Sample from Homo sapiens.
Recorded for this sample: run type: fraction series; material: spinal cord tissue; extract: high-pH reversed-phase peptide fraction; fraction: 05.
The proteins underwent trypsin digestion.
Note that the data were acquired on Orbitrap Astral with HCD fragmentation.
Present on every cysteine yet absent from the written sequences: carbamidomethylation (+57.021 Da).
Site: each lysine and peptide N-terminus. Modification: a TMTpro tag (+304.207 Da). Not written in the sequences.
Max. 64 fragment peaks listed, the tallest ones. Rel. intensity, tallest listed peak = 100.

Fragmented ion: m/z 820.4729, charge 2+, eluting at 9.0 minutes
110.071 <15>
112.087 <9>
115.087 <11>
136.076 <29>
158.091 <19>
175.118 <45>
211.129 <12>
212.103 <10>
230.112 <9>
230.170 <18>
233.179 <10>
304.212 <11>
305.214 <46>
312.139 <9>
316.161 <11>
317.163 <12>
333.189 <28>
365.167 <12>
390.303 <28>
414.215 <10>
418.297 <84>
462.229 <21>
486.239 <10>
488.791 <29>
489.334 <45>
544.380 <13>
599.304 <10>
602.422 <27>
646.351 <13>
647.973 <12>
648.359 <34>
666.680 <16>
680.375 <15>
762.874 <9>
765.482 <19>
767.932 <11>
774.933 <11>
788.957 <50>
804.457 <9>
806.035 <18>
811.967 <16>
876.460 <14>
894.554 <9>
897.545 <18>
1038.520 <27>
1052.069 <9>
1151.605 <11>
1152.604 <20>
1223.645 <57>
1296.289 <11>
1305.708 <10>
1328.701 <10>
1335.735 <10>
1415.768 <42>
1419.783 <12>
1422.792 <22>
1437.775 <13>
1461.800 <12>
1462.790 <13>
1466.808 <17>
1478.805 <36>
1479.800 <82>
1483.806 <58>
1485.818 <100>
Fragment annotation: immonium R-NH3 112.087, immonium Y 136.076, y_1-NH3 158.091, y_1 175.118, tag ion 305.214, y_3-NH3 316.161, y_3 333.189, a_1 390.303, b_1 418.297, y_4 462.229, b_2 489.334, b_3 602.422, y_6 646.351, b_4 765.482, y_9 1038.520, y_10 1151.605
Match: LALYQTAIESAR
Match probability: 99%
Lower-ranked matches: none
Modifications: only the fixed ones; Chemical formula: C67[13C]7H123N17[15N]2O22; Error: +2.9 ppm; Share of listed intensity explained: 32%; Cleavages seen: 8 of 11; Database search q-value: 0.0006; Source protein: Coiled-coil and C2 domain-containing protein 1A (CC2D1A, Q6P1N0); Protein positions: 144-155; Precursor neutral mass: 1638.931 Da; Residues whose order the peaks leave open: Q5-T6, A7-I8, S10-A11